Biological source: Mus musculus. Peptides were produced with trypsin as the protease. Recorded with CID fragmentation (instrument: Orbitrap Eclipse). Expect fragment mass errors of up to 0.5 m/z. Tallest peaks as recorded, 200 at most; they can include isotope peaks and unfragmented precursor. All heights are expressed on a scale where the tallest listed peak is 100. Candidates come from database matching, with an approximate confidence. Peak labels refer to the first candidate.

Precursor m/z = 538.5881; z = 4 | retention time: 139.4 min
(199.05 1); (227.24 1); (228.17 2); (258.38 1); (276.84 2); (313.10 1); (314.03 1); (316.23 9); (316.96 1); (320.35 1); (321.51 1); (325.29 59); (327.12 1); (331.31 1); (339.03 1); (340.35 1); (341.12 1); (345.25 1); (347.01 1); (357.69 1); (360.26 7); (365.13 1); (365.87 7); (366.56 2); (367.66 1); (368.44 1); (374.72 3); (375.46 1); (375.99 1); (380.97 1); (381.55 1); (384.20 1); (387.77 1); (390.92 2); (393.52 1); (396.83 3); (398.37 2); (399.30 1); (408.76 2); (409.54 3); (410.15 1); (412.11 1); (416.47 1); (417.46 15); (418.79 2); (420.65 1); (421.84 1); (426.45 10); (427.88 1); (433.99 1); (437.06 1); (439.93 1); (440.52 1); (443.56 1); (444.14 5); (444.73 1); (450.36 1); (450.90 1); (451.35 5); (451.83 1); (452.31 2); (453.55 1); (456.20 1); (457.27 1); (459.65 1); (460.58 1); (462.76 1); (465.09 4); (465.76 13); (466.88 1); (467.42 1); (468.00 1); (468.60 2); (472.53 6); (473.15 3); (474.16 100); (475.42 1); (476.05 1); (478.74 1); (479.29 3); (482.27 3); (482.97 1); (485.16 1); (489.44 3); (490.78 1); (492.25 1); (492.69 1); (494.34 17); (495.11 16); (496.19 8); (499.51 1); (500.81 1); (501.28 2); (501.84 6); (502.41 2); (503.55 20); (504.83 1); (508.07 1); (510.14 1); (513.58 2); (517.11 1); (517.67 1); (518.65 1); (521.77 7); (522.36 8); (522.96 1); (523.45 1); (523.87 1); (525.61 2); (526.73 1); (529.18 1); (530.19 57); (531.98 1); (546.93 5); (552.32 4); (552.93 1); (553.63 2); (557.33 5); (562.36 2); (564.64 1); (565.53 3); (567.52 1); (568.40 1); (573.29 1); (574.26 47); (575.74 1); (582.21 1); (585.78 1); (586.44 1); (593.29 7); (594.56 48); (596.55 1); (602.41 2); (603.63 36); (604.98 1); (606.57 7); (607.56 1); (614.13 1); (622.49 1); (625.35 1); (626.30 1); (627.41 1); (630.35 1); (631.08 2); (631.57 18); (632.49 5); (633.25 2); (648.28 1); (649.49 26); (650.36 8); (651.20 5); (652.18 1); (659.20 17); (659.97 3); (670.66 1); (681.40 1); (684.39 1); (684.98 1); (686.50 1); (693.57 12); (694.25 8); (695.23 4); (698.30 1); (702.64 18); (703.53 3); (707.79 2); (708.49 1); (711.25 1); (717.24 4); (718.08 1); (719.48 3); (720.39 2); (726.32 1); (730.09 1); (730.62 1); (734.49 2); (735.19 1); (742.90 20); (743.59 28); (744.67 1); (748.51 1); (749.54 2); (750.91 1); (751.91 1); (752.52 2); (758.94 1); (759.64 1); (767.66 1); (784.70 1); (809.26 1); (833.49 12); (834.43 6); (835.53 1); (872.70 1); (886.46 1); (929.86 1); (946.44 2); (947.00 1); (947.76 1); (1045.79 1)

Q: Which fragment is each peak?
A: 451.35 (y1) | 552.32 (y2) | 649.49 (y3) | 325.29 (y3^2) | 503.55 (y7^2) | 546.93 (y8^2) | 603.63 (y9^2) | 606.57 (b3) | 719.48 (b4) | 833.49 (b5) | 417.46 (b5^2) | 946.44 (b6) | 530.19 (b7^2) | 574.26 (b8^2) | 602.41 (b9^2) | 659.20 (b10^2) | 702.64 (b11^2) | 494.34 (y7-H2O^2) | 594.56 (y9-H2O^2) | 693.57 (b11-H2O^2) | 742.90 (b12-H2O^2) | 607.56 (b3 M+1) | 650.36 (y3 M+1) | 720.39 (b4 M+1) | 834.43 (b5 M+1)

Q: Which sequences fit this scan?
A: (+304.21)-STLLNILSGLSVPTK(+304.21)
Reliability: very high, 99%
Other candidates: none

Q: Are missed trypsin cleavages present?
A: Zero missed sites.

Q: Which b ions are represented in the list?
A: b3, b4, b5, b6, b7, b8, b9, b10 and b11.